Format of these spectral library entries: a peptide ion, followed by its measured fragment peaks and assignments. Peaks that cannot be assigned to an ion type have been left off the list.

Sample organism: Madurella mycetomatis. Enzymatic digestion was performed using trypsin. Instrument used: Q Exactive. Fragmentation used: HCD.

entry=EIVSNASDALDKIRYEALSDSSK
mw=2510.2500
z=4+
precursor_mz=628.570
[147.1125,18] [y1]
[215.1390,100] [a2]
[234.1436,25] [y2]
[243.1330,17] [b2]
[256.0927,13] [internal ASD-H2O]
[273.1180,20] [internal SNA]
[274.1026,20] [internal ASD]
[321.1771,36] [y3]
[523.2338,19] [y5]
[698.8781,22] [y12++]
[699.3779,22] [y12++ iso1]
[707.3510,11] [y7]
[756.3884,20] [y13++]
[812.9326,17] [y14++]
[848.4524,26] [y15++]
[905.9670,20] [y16++]
[949.4765,33] [y17++]
[984.9869,16] [y18++]
[1191.6075,11] [y22++]
Match confidence: 99%

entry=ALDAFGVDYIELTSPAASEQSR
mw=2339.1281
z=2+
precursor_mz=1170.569
[157.1335,21] [a2]
[175.1190,13] [y1]
[185.1280,20] [b2]
[205.0970,11] [internal FG]
[272.1226,16] [internal GVD]
[300.1553,62] [b3]
[391.1591,15] [internal DAFG]
[606.2844,29] [y5]
[677.3160,23] [y6]
[845.4128,100] [y8]
[932.4487,95] [y9]
[1033.4874,93] [y10]
[1146.5753,70] [y11]
[1275.6188,90] [y12]
[1388.7002,54] [y13]
[1551.7648,50] [y14]
[1666.8066,60] [y15]
Match confidence: 99%

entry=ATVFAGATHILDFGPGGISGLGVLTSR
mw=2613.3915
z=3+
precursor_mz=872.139
[155.0814,11] [b2-H2O]
[173.1281,19] [internal TV-CO]
[175.1192,16] [y1]
[201.1232,15] [internal TV]
[212.1031,20] [internal GPG]
[228.1346,13] [internal GGI]
[254.1489,31] [b3-H2O]
[262.1508,14] [y2]
[269.1248,12] [internal GPGG]
[476.2821,18] [y4]
[632.3728,35] [y6]
[745.4555,12] [y7]
[802.4763,43] [y8]
[889.5098,100] [y9]
[926.4660,12] [b20-H2O++]
[1059.6044,17] [y11]
[1116.6323,20] [y12]
[1213.6846,20] [y13]
[1270.7141,15] [y14]
[1401.7200,15] [b14]
[1417.7885,13] [y15]
[1532.7946,13] [y16]
Match confidence: 99%